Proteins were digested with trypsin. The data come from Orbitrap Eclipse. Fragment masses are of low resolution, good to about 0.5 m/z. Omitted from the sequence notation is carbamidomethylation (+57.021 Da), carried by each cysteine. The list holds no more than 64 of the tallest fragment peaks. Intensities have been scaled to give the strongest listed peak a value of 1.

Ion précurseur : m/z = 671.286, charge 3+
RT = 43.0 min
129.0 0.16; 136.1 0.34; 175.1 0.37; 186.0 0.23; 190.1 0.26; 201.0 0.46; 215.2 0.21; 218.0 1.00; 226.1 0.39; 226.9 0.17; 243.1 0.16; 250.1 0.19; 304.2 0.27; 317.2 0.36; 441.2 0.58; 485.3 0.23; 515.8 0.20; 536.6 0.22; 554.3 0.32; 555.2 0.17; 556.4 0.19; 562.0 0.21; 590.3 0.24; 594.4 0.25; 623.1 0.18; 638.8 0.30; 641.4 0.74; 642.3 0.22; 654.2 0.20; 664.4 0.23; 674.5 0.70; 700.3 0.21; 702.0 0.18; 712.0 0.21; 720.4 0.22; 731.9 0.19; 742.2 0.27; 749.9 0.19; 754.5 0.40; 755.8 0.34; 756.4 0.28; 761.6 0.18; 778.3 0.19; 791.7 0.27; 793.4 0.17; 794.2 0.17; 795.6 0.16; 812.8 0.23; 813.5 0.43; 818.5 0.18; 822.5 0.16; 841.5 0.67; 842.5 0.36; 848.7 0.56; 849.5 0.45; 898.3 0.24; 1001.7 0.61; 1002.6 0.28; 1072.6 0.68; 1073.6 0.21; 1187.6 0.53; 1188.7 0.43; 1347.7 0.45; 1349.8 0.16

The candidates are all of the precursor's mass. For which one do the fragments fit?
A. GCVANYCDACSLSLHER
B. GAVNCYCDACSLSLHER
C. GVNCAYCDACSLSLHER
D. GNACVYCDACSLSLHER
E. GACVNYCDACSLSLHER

A; GCVANYCDACSLSLHER. Matched ions (b and y): 20 for A, 16 for B, 16 for C, 16 for D and 17 for E.

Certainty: 0.99
Annotation: 175.1 -> y1, 304.2 -> y2, 441.2 -> y3, 554.3 -> y4, 641.4 -> y5, 754.5 -> y6, 841.5 -> y7, 1001.7 -> y8, 1072.6 -> y9, 1187.6 -> y10, 594.4 -> y10^2+, 1347.7 -> y11, 674.5 -> y11^2+, 755.8 -> y12^2+, 812.8 -> y13^2+, 848.7 -> y14^2+, 898.3 -> y15^2+, 218.0 -> b2, 317.2 -> b3, 485.3 -> b5-17, 190.1 -> a2, 136.1 -> imm(Y), 642.3 -> y5 13C, 842.5 -> y7 13C, 1002.6 -> y8 13C, 1073.6 -> y9 13C, 1188.7 -> y10 13C